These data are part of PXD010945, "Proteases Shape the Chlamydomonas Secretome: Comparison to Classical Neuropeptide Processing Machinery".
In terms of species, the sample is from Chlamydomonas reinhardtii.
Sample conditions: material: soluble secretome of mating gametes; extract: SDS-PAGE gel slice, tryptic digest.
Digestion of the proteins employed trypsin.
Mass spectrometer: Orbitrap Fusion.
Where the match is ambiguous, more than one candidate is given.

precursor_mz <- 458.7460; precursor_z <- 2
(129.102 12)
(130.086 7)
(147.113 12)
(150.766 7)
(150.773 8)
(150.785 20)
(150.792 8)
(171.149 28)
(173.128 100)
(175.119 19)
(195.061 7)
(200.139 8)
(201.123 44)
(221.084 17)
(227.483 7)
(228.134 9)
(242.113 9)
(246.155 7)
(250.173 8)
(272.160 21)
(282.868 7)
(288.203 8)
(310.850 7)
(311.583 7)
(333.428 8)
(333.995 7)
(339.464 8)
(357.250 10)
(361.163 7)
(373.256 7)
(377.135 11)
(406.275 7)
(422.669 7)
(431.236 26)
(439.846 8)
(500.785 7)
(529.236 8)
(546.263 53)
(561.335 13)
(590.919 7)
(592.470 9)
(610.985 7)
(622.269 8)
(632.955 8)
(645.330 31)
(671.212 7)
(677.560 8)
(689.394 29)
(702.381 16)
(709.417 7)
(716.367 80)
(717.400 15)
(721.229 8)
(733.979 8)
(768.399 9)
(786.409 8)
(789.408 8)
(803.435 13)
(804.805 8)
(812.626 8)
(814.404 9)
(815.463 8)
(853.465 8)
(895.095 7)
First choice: SLAVDANAR (0.99)
Precursor mass error: +0.1 ppm; Explained intensity: 43%; Bond coverage: 6 of 8; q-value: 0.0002; Protein: Protease Do-like PDZ domain-containing protein (CHLRE_01g013300v5, A0A2K3E5K4); Position in protein: 685-693; Organism: Chlamydomonas reinhardtii; Order not fixed by the main ion series: S1-L2, A6-N7
Fragment matches:
173.128 a2
716.367 y7
546.263 y5
201.123 b2
645.330 y6
431.236 y4
272.160 b3
175.119 y1
529.236 y5-NH3
246.155 y2
Probable co-eluting peptide: LNGATSVVR, 2+, precursor 458.76. Ions: b2 228.134, y3 373.256, y5 561.335, y7 689.394, y8 803.435